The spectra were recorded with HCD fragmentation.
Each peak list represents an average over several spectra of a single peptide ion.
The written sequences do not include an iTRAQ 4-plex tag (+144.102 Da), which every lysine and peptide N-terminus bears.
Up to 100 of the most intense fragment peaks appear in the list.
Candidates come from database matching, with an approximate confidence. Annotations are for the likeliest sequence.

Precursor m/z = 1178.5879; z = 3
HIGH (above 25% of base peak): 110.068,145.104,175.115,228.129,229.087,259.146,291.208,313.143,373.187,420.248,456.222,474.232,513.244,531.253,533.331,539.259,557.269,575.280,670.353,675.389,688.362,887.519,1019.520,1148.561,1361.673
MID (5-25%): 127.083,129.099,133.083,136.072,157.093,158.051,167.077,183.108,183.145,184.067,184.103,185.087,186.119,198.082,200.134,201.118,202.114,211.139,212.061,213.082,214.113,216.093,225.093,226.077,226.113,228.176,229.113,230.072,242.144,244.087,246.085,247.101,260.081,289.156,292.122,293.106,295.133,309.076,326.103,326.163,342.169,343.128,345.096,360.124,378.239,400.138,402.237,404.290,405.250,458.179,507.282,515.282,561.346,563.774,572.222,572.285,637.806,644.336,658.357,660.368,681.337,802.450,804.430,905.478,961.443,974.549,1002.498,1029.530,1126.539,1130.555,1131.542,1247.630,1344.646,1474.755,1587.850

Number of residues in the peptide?
Residue count: 28.

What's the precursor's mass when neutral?
The expression (m/z − 1.00728) × 3 evaluates to 3532.742 Da.

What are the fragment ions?
145.104 whole tag; 175.115 y1; 259.146 b1; 289.156 y2; 342.169 int(INN); 343.128 int(NNN); 345.096 int(NDD); 360.124 int(NNM); 373.187 b2; 456.222 b3-H2O; 458.179 int(LNDD); 474.232 b3; 557.269 b4-H2O; 561.346 y3; 575.280 b4; 658.357 y4-NH3; 660.368 a5; 670.353 b5-H2O; 675.389 y4; 681.337 y10++; 688.362 b5; 804.430 y5; 905.478 y6; 1002.498 y7-NH3; 1019.520 y7; 1029.530 b8; 1126.539 b9-NH3; 1130.555 y18++; 1131.542 y8-NH3; 1148.561 y8; 1247.630 y9; 1344.646 y10-NH3; 1361.673 y10; 1474.755 y11; 1587.850 y12

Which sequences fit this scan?
NNTTIINNNMTNLNDDLLNVENTENKNR
How sure: 99%
Other candidates: -

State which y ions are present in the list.
y1, y2, y3, y4, y5, y6, y7, y8, y9, y10, y11, y12 and y18.

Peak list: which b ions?
b1, b2, b3, b4, b5 and b8.

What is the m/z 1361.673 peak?
The annotation at m/z 1361.673 is y10, which stands for the last 10 residues (NVENTENKNR), charge 1+.